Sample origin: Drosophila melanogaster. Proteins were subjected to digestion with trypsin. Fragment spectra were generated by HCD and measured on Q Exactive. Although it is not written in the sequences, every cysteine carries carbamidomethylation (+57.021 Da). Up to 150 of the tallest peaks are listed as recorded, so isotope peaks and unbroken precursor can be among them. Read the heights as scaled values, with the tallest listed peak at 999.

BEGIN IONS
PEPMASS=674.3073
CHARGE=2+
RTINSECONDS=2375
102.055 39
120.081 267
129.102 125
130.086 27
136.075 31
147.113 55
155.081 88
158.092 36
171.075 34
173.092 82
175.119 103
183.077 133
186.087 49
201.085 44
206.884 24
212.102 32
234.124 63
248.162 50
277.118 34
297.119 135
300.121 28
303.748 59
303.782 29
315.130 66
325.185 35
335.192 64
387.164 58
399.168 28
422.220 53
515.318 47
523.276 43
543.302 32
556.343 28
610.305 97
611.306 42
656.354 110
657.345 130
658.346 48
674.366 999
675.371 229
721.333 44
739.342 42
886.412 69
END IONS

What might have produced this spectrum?
EANFFESTSSTK, 99%

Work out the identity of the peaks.
147.113 y(1), 248.162 y(2), 335.192 y(3), 422.220 y(4), 523.276 y(5), 610.305 y(6), 739.342 y(7), 886.412 y(8), 201.085 b(2), 315.130 b(3), 129.102 y(1)-H2O, 130.086 y(1)-NH3, 721.333 y(7)-H2O, 183.077 b(2)-H2O, 297.119 b(3)-H2O, 102.055 a(1), 173.092 a(2), 158.092 internal-AN-CO, 186.087 internal-AN, 277.118 internal-FE, 120.081 imm. F, 611.306 y(6) iso1

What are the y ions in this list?
y1, y2, y3, y4, y5, y6, y7 and y8.

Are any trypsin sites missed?
No missed cleavages.

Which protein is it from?
RE23625p (HspB8, Q8IQW5), residues 52 to 63.

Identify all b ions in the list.
b2 and b3.